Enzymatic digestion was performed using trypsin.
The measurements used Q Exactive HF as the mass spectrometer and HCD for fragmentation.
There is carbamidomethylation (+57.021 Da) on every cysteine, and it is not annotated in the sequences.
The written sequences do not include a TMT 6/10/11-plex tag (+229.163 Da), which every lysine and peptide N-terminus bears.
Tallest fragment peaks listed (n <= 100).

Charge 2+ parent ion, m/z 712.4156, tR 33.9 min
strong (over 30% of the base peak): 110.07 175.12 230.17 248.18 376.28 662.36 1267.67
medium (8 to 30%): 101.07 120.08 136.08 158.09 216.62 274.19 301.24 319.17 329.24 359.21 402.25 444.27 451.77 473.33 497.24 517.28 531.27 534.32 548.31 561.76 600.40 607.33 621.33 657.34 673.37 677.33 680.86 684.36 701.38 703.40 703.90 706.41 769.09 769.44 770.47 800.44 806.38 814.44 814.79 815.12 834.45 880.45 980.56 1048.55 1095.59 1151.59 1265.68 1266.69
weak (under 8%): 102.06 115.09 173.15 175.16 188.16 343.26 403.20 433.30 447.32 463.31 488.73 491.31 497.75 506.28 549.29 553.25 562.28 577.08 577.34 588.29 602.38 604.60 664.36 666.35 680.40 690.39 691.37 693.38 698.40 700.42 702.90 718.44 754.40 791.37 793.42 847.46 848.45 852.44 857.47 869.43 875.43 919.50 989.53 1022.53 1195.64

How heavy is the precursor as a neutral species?
M = (m/z − 1.00728) × 2 = 1422.817 Da.

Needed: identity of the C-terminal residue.
Lysine (K).

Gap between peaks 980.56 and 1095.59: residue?
Here the gap is 115.03, a match for aspartate (D) with its residue mass of 115.03.

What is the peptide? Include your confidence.
VDYVQVDK
Match probability: 0.99

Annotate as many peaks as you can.
101.07 (imm Q) | 136.08 (imm Y) | 230.17 (tag ion) | 301.24 (a1) | 329.24 (b1) | 376.28 (y1) | 444.27 (b2) | 491.31 (y2) | 607.33 (b3) | 700.42 (y4-H2O) | 703.40 (prec-H2O²⁺) | 703.90 (prec-NH3²⁺) | 706.41 (b4) | 718.44 (y4) | 834.45 (b5) | 980.56 (y6) | 1048.55 (b7) | 1095.59 (y7)